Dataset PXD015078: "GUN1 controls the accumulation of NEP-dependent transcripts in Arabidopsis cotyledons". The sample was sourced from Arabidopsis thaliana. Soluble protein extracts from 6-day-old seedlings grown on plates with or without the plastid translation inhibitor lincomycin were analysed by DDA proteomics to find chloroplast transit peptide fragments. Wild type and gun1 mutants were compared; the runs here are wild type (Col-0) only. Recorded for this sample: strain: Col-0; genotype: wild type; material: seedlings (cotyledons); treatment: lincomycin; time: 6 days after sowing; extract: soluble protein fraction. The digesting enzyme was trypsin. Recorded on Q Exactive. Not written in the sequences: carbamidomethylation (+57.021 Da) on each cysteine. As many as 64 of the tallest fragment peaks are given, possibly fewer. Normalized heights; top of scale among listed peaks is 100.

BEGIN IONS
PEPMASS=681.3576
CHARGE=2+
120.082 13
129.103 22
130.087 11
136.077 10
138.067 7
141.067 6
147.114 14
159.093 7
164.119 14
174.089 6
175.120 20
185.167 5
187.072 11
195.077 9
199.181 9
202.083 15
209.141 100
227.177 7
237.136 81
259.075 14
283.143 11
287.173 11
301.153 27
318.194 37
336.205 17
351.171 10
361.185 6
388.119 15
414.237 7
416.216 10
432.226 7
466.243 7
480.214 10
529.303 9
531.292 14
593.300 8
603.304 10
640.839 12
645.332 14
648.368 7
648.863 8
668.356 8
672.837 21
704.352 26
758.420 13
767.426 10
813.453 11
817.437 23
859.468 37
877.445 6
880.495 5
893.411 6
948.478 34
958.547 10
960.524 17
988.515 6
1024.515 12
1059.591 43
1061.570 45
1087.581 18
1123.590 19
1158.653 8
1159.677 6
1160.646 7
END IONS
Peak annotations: 175.120 y1; 466.243 y3; 603.304 y4; 704.352 y5; 817.437 y6; 948.478 y7; 1061.570 y8; 202.083 b2; 301.153 b3; 414.237 b4; 283.143 b3-H2O; 174.089 a2; 136.077 imm(Y)
First choice: NSVLMITHYQR (99%)
Chemical formula: C59H96N18O17S
Precursor mass error: +6.2 ppm
Intensity explained: 24%
Backbone bonds with an ion: 8 of 10
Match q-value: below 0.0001
Measured neutral mass: 1360.701 Da